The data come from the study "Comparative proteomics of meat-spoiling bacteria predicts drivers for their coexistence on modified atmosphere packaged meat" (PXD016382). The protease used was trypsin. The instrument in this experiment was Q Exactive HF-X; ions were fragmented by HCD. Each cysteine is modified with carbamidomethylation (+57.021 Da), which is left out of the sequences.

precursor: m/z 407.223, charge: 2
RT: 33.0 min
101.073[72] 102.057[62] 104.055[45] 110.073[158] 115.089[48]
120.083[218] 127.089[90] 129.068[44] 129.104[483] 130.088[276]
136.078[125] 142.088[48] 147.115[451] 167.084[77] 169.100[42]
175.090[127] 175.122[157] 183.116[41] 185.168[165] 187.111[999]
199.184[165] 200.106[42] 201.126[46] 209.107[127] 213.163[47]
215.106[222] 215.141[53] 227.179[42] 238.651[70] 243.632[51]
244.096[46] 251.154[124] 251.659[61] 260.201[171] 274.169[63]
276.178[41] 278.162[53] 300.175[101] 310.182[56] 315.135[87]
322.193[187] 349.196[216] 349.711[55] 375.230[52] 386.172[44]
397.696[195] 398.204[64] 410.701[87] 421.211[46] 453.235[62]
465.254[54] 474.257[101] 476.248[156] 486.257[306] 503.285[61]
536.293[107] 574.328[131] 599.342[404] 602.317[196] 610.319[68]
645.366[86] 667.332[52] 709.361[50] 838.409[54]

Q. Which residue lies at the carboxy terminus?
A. Lysine [K].

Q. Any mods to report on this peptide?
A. No modifications to list.

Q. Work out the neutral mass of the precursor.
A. Result 812.431 Da; calc: (m/z − 1.00728) × 2.

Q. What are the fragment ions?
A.
y1: 147.115
y3: 349.196
y4: 486.257
y4^2: 243.632
y5: 599.342
y5^2: 300.175
y6^2: 349.711
b2: 215.106
b4: 465.254
b5: 536.293
b6: 667.332
y1-H2O: 129.104
y1-NH3: 130.088
b3-H2O: 310.182
a2: 187.111
int. VL-CO: 185.168
int. HA: 209.107
int. VL: 213.163
int. LH: 251.154
int. LHA: 322.193
int. LHAM: 453.235
imm. M: 104.055
imm. H: 110.073

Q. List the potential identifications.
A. DVLHAMK
Conf.: near certain

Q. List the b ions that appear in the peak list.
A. b2, b4, b5 and b6.